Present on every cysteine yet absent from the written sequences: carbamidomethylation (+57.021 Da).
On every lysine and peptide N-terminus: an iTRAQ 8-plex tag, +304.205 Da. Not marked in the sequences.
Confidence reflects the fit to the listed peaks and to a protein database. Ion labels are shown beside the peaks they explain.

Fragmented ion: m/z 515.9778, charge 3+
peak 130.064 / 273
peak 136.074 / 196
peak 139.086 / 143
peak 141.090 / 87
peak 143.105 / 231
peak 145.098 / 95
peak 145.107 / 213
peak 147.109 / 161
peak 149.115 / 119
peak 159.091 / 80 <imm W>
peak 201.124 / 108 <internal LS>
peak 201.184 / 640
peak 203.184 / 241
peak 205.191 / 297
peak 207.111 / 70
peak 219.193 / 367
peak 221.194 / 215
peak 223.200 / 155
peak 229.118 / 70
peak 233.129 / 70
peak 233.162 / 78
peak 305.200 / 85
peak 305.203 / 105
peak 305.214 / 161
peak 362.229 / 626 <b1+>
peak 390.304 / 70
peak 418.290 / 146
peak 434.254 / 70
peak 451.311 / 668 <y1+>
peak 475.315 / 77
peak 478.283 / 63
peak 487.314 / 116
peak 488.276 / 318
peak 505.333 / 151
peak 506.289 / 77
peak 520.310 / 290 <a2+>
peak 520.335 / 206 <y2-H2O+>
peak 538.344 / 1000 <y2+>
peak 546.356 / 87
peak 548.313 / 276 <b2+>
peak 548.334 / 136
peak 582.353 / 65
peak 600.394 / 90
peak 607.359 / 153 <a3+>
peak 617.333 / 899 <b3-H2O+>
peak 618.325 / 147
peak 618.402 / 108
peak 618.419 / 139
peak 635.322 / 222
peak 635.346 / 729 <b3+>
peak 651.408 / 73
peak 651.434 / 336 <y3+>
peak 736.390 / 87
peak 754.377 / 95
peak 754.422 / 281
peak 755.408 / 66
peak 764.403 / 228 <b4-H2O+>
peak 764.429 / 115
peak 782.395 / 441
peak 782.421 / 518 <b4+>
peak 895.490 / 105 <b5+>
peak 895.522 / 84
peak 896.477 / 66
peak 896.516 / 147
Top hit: GWSFLLSK - 99%
Error: -3.9 ppm
Share of listed intensity explained: 45%
Cleavages seen: 7 of 7
Organism: Felis catus
Observed mass: 1544.912 Da
Order not fixed by the main ion series: none

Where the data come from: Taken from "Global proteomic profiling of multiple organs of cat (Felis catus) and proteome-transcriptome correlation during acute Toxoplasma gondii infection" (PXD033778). Biological source: Felis catus. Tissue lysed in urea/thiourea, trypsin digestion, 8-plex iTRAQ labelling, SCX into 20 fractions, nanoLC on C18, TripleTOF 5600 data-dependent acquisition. Experimental condition: time: 7 days post-infection. Enzyme used for proteolysis: trypsin. Instrument of acquisition: TripleTOF 5600.